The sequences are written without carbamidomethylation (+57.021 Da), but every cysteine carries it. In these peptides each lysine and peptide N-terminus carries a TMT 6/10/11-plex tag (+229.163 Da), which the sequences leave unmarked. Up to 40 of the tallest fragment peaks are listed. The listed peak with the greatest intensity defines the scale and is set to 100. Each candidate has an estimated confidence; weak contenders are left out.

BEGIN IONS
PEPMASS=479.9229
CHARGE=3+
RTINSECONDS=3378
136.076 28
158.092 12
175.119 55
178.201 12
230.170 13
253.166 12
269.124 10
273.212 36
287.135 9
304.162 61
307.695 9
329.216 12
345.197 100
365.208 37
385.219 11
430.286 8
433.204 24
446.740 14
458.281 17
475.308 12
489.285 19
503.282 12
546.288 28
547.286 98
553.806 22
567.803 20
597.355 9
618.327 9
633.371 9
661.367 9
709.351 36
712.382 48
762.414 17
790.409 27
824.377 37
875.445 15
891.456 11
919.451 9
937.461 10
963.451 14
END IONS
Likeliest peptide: DIRDYLEER (99%)
Modified residues: only the fixed ones
Calculated monoisotopic mass: 1436.7462 Da
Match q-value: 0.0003
Protein: Selenocysteine lyase (Scly, Q9JLI6)
Protein positions: 313-321
Organism: Mus musculus
Measured neutral mass: 1436.747 Da
Order not fixed by the main ion series: none
Matched peaks:
ion	m/z
b1	345.197
y8++	547.286
y2	304.162
y1	175.119
b4-NH3	712.382
y6	824.377
b4++	365.208
y5	709.351
y4	546.288
immonium Y	136.076
y3	433.204
b7++	567.803
b2	458.281
b5-NH3	875.445
b5++	446.740
y7-NH3	963.451
whole tag	230.170
y1-NH3	158.092
b6++	503.282
internal IRD	385.219
b3++	307.695
y2-NH3	287.135
b3-NH3	597.355
a2	430.286

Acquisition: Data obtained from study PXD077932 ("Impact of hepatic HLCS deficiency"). The biological material was derived from Mus musculus. The sample: run type: fraction series; material: liver; genotype: Hlcs floxed; time: 24 h fasted; tmt mix: eGFP-injected control and iCre-injected Hlcs liver knockout; fraction: 15. Peptides were produced with trypsin as the protease. Instrument used: Orbitrap Fusion Lumos. Fragmentation used: HCD.